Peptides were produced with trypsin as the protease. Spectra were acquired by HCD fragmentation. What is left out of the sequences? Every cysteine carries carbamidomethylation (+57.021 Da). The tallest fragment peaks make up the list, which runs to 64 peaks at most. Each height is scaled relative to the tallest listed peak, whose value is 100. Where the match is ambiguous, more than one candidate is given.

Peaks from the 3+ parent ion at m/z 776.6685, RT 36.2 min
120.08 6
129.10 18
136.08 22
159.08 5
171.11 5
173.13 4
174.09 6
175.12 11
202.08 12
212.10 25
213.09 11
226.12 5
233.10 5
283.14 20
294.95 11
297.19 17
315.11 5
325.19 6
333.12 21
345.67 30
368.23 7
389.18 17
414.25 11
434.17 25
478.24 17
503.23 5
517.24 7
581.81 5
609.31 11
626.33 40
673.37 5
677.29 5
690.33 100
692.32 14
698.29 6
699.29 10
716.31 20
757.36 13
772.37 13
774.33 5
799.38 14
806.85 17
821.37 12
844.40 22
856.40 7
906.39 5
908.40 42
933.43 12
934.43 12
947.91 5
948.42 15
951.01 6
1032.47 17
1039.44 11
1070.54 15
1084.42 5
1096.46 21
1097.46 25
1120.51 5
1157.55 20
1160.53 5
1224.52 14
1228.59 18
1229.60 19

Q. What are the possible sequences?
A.
#1 NSMTPNAPYQQGMSMPDVM(+15.99)GR 99%

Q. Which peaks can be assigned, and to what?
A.
y6: 690.33
y8: 908.40
y6-CH4SO: 626.33
y6 2+: 345.67
b4: 434.17
int. PN: 212.10
y10 isotope: 1097.46
y8-CH4SO: 844.40
immonium Y: 136.08
b3: 333.12
y10: 1096.46
int. PNA: 283.14
b7: 716.31
y14 2+: 806.85
int. PYQ: 389.18
y4: 478.24
y11: 1224.52
y7: 821.37
b2: 202.08
y4-CH4SO: 414.25
y9: 1039.44
y1: 175.12
int. PD: 213.09
int. PYQQ: 517.24
b7-H2O: 698.29
a2: 174.09
int. MT: 233.10
b3-H2O: 315.11

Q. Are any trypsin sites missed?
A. None.